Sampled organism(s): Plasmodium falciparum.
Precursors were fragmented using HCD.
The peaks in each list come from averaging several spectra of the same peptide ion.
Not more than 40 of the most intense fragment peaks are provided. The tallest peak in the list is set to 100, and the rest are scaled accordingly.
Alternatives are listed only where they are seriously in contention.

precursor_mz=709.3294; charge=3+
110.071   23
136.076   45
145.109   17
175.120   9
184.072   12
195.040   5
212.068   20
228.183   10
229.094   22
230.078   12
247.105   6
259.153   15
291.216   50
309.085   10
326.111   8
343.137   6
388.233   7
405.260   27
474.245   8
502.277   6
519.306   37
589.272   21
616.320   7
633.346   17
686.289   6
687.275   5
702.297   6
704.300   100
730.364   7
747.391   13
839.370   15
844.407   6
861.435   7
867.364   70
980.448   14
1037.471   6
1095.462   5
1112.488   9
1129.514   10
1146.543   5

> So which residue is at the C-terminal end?
K = lysine.

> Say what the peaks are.
y1 291.22 | y2 405.26 | y3 519.31 | y4 633.35 | y5 747.39 | y6 861.44 | y9 1146.54 | b1 259.15 | b3 474.25 | b4 589.27 | b5 704.30 | b6 867.36 | b7 980.45 | b8 1037.47 | y2-NH3 388.23 | y3-NH3 502.28 | y4-NH3 616.32 | y5-NH3 730.36 | y6-NH3 844.41 | y9-NH3 1129.51 | b5-H2O 686.29 | b5-NH3 687.28 | a6 839.37 | int. NN 229.09 | int. ND 230.08 | int. NNN 343.14 | Imm-Y 136.08 | whole tag 145.11

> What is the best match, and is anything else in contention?
(itraq4)-NTNDDYIGNNNNNNNK(itraq4) (confident, 99%)

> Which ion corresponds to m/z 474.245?
m/z 474.245 is assigned as b3, that is, the first 3 residues (NTN), charge 1+.

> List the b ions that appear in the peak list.
b1, b3, b4, b5, b6, b7 and b8.

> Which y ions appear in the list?
y1, y2, y3, y4, y5, y6 and y9.